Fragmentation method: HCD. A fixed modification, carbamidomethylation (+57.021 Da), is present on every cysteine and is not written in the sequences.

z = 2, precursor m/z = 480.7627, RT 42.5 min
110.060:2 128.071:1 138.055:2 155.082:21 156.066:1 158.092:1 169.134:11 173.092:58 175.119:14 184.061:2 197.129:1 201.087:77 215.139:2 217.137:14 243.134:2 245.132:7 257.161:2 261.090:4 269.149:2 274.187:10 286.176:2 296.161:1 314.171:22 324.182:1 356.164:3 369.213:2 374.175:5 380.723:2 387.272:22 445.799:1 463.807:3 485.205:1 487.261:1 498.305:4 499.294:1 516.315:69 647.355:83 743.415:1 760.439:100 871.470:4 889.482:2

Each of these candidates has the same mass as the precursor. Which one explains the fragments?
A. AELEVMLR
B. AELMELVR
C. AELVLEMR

AELMELVR (B).

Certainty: 99%
Identified fragments:
  158.09 y1-NH3
  173.09 a2
  175.12 y1
  201.09 b2
  215.14 internal-EL-CO
  217.14 internal-LM-CO
  243.13 internal-EL
  245.13 internal-LM
  257.16 y2-NH3
  261.09 internal-ME
  274.19 y2
  286.18 a3
  296.16 b3-H2O
  314.17 b3
  324.18 y5^2+
  356.16 internal-ELM-H2O
  374.18 internal-ELM
  380.72 y6^2+
  387.27 y3
  487.26 internal-LMEL
  498.31 y4-H2O
  516.32 y4
  647.36 y5
  743.42 y6-NH3
  760.44 y6
  871.47 y7-H2O
  889.48 y7